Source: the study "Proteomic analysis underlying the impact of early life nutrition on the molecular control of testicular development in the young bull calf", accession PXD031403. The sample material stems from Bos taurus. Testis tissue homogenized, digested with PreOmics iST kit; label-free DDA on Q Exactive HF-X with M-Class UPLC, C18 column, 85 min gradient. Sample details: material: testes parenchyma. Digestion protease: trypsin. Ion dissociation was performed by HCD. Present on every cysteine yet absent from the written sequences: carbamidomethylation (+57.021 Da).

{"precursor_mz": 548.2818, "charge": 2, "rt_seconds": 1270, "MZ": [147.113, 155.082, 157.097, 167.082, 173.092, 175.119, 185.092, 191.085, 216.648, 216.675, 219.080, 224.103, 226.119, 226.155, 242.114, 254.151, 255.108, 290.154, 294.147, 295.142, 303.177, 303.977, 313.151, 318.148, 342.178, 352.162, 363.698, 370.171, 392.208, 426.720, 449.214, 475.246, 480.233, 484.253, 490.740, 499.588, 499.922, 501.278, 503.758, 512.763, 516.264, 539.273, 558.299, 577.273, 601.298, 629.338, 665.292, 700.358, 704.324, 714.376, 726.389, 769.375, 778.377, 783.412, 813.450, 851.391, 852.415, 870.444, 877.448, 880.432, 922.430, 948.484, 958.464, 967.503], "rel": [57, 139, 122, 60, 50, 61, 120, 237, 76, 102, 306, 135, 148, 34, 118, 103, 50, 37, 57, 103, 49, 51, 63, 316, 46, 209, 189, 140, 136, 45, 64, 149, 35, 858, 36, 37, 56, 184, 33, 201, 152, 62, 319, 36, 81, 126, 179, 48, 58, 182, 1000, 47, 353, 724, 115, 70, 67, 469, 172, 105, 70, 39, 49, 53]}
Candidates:
1. AGPSGPAGPTGAR | 99%
Formula: C45H74N16O16 | Mass error: +2.0 ppm | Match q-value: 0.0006 | From protein: Collagen alpha-1(I) chain (COL1A1, P02453) | Location: 783-795 | Species: Bos taurus | Specificity: one end was not made by the enzyme | Stretches of unproven order: P9-T10, G11-A12
What each peak is: [(155.08, "internal-GP"), (157.10, "internal-PS-CO"), (167.08, "internal-PS-H2O"), (175.12, "y1"), (185.09, "internal-PS"), (224.10, "internal-GPS-H2O"), (226.12, "b3"), (242.11, "internal-GPS"), (295.14, "b4-H2O"), (303.18, "y3"), (313.15, "b4"), (342.18, "a5"), (352.16, "b5-H2O"), (363.70, "y8++"), (370.17, "b5"), (392.21, "y9++"), (426.72, "y10-H2O++"), (449.21, "b6-H2O"), (475.25, "y11-H2O++"), (484.25, "y11++"), (501.28, "y5"), (503.76, "y12-H2O++"), (512.76, "y12++"), (539.27, "parent-H2O++"), (558.30, "y6"), (577.27, "b8-H2O"), (629.34, "y7"), (726.39, "y8"), (783.41, "y9"), (870.44, "y10"), (967.50, "y11")]